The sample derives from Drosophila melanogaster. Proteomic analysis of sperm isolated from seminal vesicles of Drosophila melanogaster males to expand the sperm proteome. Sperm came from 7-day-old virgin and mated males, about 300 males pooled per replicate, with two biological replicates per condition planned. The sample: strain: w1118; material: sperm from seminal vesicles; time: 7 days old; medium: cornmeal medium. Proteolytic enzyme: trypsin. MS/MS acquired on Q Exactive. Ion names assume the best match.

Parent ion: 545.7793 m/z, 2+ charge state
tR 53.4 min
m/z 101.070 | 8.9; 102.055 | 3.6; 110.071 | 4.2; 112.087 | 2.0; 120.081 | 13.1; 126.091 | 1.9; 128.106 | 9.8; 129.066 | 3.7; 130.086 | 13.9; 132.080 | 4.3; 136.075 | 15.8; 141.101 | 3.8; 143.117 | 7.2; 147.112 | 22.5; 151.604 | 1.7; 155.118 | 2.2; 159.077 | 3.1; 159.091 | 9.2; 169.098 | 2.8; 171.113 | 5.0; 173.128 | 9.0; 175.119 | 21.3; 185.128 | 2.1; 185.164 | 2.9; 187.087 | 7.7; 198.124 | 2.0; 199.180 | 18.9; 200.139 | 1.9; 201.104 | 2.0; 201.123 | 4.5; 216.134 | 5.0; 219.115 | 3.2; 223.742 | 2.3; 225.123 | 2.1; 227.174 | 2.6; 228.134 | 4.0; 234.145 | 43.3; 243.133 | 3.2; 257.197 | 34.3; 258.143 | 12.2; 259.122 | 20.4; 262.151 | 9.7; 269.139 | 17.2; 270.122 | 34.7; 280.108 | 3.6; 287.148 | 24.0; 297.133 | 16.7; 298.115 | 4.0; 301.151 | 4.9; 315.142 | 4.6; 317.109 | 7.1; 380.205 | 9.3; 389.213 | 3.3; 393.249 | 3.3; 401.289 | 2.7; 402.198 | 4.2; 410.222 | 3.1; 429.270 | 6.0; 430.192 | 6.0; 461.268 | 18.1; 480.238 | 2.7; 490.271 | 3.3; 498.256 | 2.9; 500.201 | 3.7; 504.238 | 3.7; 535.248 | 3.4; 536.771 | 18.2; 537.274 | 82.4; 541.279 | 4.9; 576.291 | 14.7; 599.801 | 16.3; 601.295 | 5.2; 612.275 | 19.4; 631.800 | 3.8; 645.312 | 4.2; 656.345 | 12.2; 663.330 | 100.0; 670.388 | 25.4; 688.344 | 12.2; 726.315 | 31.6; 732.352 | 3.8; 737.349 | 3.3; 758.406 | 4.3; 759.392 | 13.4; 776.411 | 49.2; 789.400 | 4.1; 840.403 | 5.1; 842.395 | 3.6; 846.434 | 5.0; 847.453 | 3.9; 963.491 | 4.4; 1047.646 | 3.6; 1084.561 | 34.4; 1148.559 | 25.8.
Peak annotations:
mz,ion
147.112,y1 +K
234.145,y2 +S
461.268,y4 +NI
576.291,y5 +D
663.330,y6 +S
776.411,y7 +L
315.142,b2 +QW
130.086,y1-NH3
216.134,y2-H2O
645.312,y6-H2O
758.406,y7-H2O
759.392,y7-NH3
380.205,y7-NH3++
297.133,b2-H2O
298.115,b2-NH3
410.222,b3-H2O
612.275,b5-H2O
726.315,b6-H2O
840.403,b7-NH3
101.070,a1
287.148,a2
536.771,precursor-H2O++
537.274,precursor-NH3++
173.128,int(LS-CO)
200.139,int(NI-CO)
201.123,int(LS)
228.134,int(NI)
317.109,int(SDN)
430.192,int(LSDN)
159.091,imm. W
Candidates, best first:
- QWLSDNISK, probability 0.99
Formula: C48H75N13O16; Calculated monoisotopic mass: 1089.5455 Da; Precursor error: -1.3 ppm; Matched intensity: 53%; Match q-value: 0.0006; Order taken from the database: Q1-W2, N6-I7